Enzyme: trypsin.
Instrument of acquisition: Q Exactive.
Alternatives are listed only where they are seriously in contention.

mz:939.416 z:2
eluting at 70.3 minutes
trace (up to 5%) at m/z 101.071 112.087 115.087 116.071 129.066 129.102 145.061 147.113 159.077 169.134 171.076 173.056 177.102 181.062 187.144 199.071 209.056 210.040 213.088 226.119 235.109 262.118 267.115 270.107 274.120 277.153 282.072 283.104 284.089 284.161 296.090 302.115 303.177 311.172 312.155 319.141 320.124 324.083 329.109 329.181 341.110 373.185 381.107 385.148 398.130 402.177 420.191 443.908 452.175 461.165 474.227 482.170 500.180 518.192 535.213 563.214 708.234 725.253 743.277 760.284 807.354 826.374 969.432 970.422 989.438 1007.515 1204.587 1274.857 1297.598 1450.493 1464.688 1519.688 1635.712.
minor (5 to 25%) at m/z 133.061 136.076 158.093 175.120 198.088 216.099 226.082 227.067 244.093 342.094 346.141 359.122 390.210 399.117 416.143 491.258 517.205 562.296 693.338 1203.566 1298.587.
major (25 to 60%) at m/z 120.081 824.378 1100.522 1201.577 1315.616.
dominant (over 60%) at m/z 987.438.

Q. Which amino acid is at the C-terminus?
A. R, that is, arginine.

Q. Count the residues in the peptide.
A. Length: 17 residues.

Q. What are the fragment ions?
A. 101.071 -> imm(Q); 112.087 -> imm(R-NH3); 120.081 -> imm(F); 129.066 -> internal GA; 136.076 -> imm(Y); 145.061 -> internal SG; 158.093 -> y1-NH3; 173.056 -> internal DG; 175.120 -> y1; 216.099 -> a2; 226.082 -> b2-H2O; 227.067 -> b2-NH3; 244.093 -> b2; 262.118 -> internal FN; 277.153 -> internal IY; 303.177 -> y3; 311.172 -> internal NTI-H2O; 319.141 -> internal GFN; 320.124 -> internal DGF; 329.181 -> internal NTI; 341.110 -> b3-H2O; 342.094 -> b3-NH3; 359.122 -> b3; 373.185 -> y4-NH3; 390.210 -> y4; 398.130 -> b4-H2O; 399.117 -> b4-NH3; 416.143 -> b4; 420.191 -> internal GFNT; 474.227 -> y5-NH3; 491.258 -> y5; 535.213 -> a5; 562.296 -> y6; 563.214 -> b5; 693.338 -> y7; 760.284 -> b7-H2O; 807.354 -> y8-NH3; 824.378 -> y8; 969.432 -> y9-H2O; 970.422 -> y9-NH3; 987.438 -> y9; 1100.522 -> y10; 1201.577 -> y11; 1297.598 -> y12-H2O; 1298.587 -> y12-NH3; 1315.616 -> y12; 1519.688 -> y14

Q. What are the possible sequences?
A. DQDGFNTIYMMATSGAR (near certain)